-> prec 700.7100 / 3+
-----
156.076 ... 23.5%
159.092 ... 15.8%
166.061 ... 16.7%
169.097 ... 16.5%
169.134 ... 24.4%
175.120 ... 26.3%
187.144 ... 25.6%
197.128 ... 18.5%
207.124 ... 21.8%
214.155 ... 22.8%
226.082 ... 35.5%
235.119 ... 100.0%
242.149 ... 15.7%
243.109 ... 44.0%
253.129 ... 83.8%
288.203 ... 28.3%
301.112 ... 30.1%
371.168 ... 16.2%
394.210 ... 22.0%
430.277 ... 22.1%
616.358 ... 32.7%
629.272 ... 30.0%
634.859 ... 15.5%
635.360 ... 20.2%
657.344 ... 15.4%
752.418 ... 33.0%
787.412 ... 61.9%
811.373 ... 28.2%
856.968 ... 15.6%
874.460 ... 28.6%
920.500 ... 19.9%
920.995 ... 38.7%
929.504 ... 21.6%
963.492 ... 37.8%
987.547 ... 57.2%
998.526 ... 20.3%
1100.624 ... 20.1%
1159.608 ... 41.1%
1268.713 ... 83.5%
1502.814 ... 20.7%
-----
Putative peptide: NQQQVPHPAISGNIWAALR [almost certain]
Modified residues: none; Theoretical neutral mass: 2099.1025 Da; Mass error: +2.7 ppm; Matched intensity: 60%; Backbone bonds with an ion: 10 of 18; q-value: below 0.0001; Taxon: Mus musculus
Interpreted peaks: 175.12 y1 | 288.20 y2 | 430.28 y4 | 616.36 y5 | 987.55 y9 | 1100.62 y10 | 1268.71 y12 | 634.86 y12^2+ | 1502.81 y14 | 929.50 y17^2+ | 243.11 b2 | 371.17 b3 | 963.49 b18^2+ | 856.97 y16-NH3^2+ | 920.50 y17-H2O^2+ | 921.00 y17-NH3^2+ | 226.08 b2-NH3 | 169.10 int. PA | 169.13 int. VP-CO | 197.13 int. VP | 207.12 int. PH-CO | 235.12 int. PH | 159.09 immonium W | 635.36 y12^2+ M+1

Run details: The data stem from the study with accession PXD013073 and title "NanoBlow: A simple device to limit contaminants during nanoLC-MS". Sample origin: Mus musculus. Conditions of this sample: material: brain tryptic digest; dose: 100 ng peptide injected. The proteins underwent trypsin digestion. Peptides were fragmented with HCD and the spectra were recorded on Q Exactive.